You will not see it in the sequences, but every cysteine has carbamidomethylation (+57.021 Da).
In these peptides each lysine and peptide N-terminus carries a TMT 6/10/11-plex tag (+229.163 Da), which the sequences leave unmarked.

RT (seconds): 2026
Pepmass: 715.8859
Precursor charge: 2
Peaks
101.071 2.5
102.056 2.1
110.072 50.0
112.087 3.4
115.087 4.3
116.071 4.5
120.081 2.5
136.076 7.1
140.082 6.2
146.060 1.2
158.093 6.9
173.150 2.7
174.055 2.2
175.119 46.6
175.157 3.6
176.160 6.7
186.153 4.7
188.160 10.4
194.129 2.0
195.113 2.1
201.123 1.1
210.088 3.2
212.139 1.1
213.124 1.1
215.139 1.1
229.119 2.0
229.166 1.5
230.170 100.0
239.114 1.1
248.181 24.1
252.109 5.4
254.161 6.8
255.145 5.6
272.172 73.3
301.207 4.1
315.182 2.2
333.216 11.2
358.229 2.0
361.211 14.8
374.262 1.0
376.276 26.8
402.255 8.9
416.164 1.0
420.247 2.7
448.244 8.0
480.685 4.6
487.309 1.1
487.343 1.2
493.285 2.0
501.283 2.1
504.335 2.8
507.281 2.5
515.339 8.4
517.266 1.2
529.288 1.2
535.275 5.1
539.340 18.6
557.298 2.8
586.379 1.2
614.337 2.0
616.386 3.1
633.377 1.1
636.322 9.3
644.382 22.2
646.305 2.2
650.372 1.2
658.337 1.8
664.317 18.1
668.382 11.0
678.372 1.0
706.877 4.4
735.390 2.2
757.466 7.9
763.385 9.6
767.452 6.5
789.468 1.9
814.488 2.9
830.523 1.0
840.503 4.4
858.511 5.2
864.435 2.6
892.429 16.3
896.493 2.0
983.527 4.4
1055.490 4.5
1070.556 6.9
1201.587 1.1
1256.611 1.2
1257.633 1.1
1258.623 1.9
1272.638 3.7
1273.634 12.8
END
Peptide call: MSSEVEYK (confident)
PTMs: only the fixed ones
Molecular formula: C57[13C]8H105N11[15N]2O20S
Monoisotopic mass: 1429.7529 Da
Bonds covered: 7 of 7
From protein: Nebulin-related-anchoring protein (Nrap, Q80XB4)
Species: Mus musculus
Measured neutral mass: 1429.757 Da
Ion assignments: 102.056: imm(E), 136.076: imm(Y), 230.170: tag ion, 333.216: a1, 361.211: b1, 376.276: y1, 420.247: a2, 448.244: b2, 507.281: a3, 517.266: b3-H2O, 535.275: b3, 539.340: y2, 636.322: a4, 646.305: b4-H2O, 650.372: y3-H2O, 664.317: b4, 668.382: y3, 706.877: prec-H2O²⁺, 735.390: a5, 763.385: b5, 767.452: y4, 864.435: a6, 892.429: b6, 896.493: y5, 983.527: y6, 1055.490: b7, 1070.556: y7

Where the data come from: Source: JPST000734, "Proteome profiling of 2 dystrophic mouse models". Source species: Mus musculus. Sample details: strain: C57BL/6 background; material: tibialis anterior muscle; health: mixed: healthy and Duchenne muscular dystrophy models; time: 16 weeks of age; multiplexed genotypes: wild type, mdx, mdx52 (3 mice each); fraction: IEF fraction 55. Proteins were digested with trypsin. Fragmentation: HCD; instrument: Q Exactive.